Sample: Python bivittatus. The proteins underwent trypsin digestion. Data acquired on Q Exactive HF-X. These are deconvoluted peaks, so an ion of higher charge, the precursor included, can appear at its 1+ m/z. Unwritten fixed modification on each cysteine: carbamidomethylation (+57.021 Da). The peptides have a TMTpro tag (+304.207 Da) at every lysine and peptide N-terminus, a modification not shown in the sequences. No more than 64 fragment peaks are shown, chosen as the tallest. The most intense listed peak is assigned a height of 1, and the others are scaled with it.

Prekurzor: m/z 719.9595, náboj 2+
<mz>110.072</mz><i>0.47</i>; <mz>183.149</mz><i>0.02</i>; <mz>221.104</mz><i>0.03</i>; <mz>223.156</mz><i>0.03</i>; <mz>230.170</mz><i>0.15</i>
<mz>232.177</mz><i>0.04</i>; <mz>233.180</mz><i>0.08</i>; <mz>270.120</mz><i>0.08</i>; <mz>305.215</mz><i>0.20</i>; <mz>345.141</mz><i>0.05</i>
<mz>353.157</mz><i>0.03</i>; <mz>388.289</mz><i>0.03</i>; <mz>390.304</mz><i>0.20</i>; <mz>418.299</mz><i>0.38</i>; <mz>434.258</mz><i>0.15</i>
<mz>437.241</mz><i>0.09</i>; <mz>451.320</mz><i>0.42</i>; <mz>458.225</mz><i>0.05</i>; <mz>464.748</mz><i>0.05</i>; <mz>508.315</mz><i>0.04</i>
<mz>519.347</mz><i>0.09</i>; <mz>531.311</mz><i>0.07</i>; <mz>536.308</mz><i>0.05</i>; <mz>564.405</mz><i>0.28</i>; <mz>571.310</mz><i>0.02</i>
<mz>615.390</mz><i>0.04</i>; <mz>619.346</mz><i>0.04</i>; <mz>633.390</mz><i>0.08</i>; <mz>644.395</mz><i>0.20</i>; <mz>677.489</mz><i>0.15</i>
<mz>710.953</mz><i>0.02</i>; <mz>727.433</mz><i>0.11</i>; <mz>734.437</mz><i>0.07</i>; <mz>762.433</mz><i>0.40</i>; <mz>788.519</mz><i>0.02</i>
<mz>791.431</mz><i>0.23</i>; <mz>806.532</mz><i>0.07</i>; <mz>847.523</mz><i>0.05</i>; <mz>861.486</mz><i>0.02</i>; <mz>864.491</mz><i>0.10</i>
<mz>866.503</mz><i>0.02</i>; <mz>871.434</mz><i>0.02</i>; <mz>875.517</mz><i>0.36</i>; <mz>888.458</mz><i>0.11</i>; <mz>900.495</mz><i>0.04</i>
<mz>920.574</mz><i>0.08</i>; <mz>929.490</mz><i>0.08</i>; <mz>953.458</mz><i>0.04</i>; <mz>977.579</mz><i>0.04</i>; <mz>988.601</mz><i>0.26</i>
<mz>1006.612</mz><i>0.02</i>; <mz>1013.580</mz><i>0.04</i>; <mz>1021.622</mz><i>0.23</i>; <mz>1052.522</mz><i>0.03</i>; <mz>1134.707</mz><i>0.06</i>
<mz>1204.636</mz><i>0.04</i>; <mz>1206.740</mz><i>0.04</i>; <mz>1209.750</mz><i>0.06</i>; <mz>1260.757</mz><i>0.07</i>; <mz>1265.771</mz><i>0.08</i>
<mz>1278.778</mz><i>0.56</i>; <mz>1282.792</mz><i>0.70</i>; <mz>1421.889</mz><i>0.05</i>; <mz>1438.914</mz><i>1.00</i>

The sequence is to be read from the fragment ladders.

The precursor, m/z 719.9595 with charge state 2+, has neutral mass 1437.904 Da.

y ladder, read from the C-terminal end, beginning with water plus a proton (19.018):
y1 451.320: +432.302 = K(+304.21)
y2 564.405: +113.085 = L/I
y3 677.489: +113.084 = L/I
y4 806.532: +129.043 = E
y5 920.574: +114.042 = N
y6 1021.622: +101.048 = T
Step from the last y ion to MH+: 417.29 = L/I with the terminal +304.21

Reading from the N-terminal end, the b series starts at a proton (1.007):
b1 418.299: +417.292 = L/I with the terminal +304.21
b2 519.347: +101.048 = T
b3 633.390: +114.043 = N
b4 762.433: +129.043 = E
b5 875.517: +113.084 = L/I
b6 988.601: +113.084 = L/I
What is left from the last b ion to MH+ less water: 432.30 = K(+304.21)

Peptide matched to the spectrum: ITNEIIK, computed mass 1437.905 Da. Telling L from I takes more than these masses.

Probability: 0.99
Ions assigned:
1438.91 parent
451.32 y(1)
762.43 b(4)
418.30 b(1)
875.52 b(5)
564.41 y(2)
988.60 b(6)
1021.62 y(6)
390.30 a(1)
305.22 intact tag
677.49 y(3)
519.35 b(2)
633.39 b(3)
920.57 y(5)
734.44 a(4)
806.53 y(4)
345.14 int. TNE
458.23 int. TNEI
847.52 a(5)
788.52 y(4)-H2O
710.95 parent-H2O++